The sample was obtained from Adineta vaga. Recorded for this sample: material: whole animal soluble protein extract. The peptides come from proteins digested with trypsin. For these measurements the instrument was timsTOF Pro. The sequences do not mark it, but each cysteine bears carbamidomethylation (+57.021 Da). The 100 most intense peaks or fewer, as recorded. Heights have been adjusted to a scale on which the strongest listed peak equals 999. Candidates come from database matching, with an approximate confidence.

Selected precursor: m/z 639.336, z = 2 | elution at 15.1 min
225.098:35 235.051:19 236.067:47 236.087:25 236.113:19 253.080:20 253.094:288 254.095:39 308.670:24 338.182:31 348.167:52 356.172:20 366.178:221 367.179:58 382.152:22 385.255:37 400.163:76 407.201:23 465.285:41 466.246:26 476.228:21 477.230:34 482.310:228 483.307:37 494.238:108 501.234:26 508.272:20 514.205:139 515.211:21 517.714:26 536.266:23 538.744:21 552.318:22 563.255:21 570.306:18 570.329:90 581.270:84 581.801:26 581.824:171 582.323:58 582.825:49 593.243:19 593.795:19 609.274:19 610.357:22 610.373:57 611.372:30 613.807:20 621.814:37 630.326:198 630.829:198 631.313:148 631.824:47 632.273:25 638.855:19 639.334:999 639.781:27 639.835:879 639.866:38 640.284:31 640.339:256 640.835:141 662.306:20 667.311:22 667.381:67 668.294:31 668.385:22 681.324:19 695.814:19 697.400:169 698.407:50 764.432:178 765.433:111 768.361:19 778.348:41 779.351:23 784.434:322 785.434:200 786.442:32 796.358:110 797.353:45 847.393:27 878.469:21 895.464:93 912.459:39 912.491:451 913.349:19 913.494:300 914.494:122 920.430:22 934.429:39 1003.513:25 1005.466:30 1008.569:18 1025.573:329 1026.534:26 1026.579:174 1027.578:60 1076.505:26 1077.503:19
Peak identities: 385.255 = y(3), 482.310 = y(4), 610.373 = y(5), 697.400 = y(6), 784.434 = y(7), 912.491 = y(8), 1025.573 = y(9), 581.824 = y(10) 2+, 253.094 = b(2), 366.178 = b(3), 494.238 = b(4), 581.270 = b(5), 668.294 = b(6), 796.358 = b(7), 465.285 = y(4)-NH3, 895.464 = y(8)-NH3, 348.167 = b(3)-H2O, 476.228 = b(4)-H2O, 563.255 = b(5)-H2O, 778.348 = b(7)-H2O, 225.098 = a(2), 338.182 = a(3), 466.246 = a(4), 768.361 = a(7), 630.326 = p-H2O 2+, 630.829 = p-NH3 2+, 639.334 = p 2+, 254.095 = b(2) M+1, 367.179 = b(3) M+1, 582.323 = y(10) 2+ M+1, 582.825 = y(10) 2+ M+2, 611.372 = y(5) M+1, 639.835 = p 2+ M+1, 640.339 = p 2+ M+2, 698.407 = y(6) M+1, 779.351 = b(7)-H2O M+1, 785.434 = y(7) M+1, 786.442 = y(7) M+2, 913.494 = y(8) M+1, 914.494 = y(8) M+2, 1026.579 = y(9) M+1, 1027.578 = y(9) M+2
Top hit: DHIQSSQPPIR, very strong, 99%
Mods: none; Elemental formula: C54H88N18O18; Calculated mass: 1276.6524 Da; Matched intensity: 75%; Bond coverage: 8 of 10; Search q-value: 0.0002; Residues whose order the peaks leave open: P9-R11